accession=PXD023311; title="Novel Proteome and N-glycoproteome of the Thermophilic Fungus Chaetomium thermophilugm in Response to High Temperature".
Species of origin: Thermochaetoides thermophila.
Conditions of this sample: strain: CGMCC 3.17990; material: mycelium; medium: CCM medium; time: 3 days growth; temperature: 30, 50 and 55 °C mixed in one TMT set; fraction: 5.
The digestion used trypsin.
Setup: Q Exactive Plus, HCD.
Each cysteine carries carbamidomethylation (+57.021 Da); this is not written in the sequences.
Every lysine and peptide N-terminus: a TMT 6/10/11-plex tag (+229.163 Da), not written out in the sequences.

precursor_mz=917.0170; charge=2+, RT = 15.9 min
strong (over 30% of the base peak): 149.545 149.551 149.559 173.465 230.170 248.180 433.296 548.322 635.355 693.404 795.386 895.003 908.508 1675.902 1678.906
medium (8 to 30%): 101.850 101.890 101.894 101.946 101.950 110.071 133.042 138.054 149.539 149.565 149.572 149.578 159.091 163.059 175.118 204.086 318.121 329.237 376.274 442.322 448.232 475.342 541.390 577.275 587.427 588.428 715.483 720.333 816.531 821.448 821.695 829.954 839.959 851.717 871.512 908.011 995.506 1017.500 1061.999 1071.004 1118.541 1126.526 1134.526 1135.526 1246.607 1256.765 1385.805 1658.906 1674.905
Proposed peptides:
1. KQTTPIEELCR (99%)
Modified residues: only the fixed ones | Chemical formula: C73[13C]8H139N19[15N]2O24S | Theoretical neutral mass: 1832.0232 Da | Error: -2.0 ppm | Explained intensity: 27% | Observed mass: 1832.019 Da
Assignments:
133.042  C(cam) immonium
175.118  y1
230.170  intact tag
318.121  y2-NH3
448.232  y3
577.275  y4
587.427  b1
693.404  b8²⁺
715.483  b2
816.531  b3
821.448  b10-NH3²⁺
829.954  b10²⁺
908.011  parent-H2O²⁺
908.508  parent-NH3²⁺
1017.500  y8
1118.541  y9
1246.607  y10
1256.765  b7
1385.805  b8
1658.906  b10